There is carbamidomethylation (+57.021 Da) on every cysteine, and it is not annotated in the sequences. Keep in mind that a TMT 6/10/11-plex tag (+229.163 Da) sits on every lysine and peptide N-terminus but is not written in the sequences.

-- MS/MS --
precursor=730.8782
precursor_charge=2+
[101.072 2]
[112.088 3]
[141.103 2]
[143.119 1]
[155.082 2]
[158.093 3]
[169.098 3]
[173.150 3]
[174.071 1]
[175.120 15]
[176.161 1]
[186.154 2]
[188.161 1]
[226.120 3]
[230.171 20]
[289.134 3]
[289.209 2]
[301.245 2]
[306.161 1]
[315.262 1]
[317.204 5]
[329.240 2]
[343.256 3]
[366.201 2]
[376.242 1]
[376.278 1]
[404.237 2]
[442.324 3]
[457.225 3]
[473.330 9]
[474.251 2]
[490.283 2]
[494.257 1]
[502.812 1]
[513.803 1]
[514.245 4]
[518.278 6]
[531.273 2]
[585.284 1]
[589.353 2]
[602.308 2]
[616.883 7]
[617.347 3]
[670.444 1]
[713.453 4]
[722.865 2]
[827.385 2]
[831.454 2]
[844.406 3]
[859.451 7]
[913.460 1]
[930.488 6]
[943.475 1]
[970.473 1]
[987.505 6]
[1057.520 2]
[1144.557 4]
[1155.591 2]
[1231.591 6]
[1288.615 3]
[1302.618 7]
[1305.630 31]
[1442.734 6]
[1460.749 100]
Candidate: SSNVNQAGPAMR (confidence 0.99)
Chemical formula: C56[13C]4H102N19[15N]O20S
Monoisotopic mass: 1459.7405 Da
Error: +1.0 ppm
Intensity explained: 67%
Species: Cupriavidus necator
Precursor neutral mass: 1459.742 Da
Residues the ladder does not order: N5-Q6, P9-A10
Ion assignments:
prec	1460.749
whole tag	230.171
y_1	175.120
b_6	859.451
b_8	987.505
b_7	930.488
b_3	518.278
b_1	317.204
y_11	1144.557
y_5-NH3	514.245
y_8	844.406
AGP internal	226.120
imm(R-NH3)	112.088
y_2-NH3	289.134
y_4-NH3	457.225
y_1-NH3	158.093
b_4	617.347
y_6	602.308
a_1	289.209
b_2	404.237
y_5	531.273
y_10	1057.520
a_4	589.353
a_6	831.454
imm(Q)	101.072
b_10	1155.591
y_8-NH3	827.385
y_4	474.251
a_3	490.283
b_8-NH3	970.473
y_9	943.475
y_2	306.161
b_7-NH3	913.460
y_6-NH3	585.284
a_2	376.242

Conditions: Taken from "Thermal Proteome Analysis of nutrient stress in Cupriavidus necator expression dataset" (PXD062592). The sample was taken from Cupriavidus necator H16. Sample conditions: strain: H16; material: cells. Proteolysis: trypsin. The mass spectrometer used for acquisition was Q Exactive. Where isotope peaks gave a fragment's charge, it was converted to its singly charged m/z.